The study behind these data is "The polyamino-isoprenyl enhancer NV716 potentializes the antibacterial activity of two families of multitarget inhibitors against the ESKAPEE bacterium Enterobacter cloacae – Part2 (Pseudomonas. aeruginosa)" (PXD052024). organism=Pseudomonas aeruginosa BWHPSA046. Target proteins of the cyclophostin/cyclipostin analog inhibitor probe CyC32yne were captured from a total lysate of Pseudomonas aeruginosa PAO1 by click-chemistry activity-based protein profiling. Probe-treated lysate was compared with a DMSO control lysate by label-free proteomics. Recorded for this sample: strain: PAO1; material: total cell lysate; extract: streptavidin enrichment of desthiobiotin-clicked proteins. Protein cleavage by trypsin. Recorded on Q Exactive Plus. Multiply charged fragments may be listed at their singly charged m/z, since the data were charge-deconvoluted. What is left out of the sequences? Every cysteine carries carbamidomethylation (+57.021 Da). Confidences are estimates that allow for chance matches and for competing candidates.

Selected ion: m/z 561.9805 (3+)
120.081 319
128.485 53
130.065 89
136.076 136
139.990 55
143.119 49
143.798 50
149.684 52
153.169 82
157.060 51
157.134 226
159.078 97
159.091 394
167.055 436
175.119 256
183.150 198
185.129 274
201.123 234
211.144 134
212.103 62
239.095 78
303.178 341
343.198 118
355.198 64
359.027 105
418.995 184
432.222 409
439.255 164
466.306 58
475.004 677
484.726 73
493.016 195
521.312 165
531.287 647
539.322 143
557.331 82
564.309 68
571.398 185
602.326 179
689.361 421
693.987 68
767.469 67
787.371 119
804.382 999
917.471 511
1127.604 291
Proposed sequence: LAASLTPLLDSAVEQR - 0.99
Modified residues: none
Formula: C73H126N20O25
Precursor mass error: -0.4 ppm
Bond coverage: 11 of 15
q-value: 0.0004
Neutral mass: 1682.920 Da
Order not fixed by the main ion series: L1-A2, A3-S4, L5-T6, P7-L8
Explained peaks: 157.134 (a2); 159.078 (internal AS); 175.119 (y1); 183.150 (internal PL-CO); 185.129 (b2); 201.123 (internal SL); 211.144 (internal PL); 303.178 (y2); 343.198 (b4); 432.222 (y3); 439.255 (internal PLLD); 531.287 (y4); 539.322 (b6-H2O); 557.331 (b6); 564.309 (y10²⁺); 602.326 (y5); 689.361 (y6); 767.469 (b8); 804.382 (y7); 917.471 (y8); 1127.604 (y10)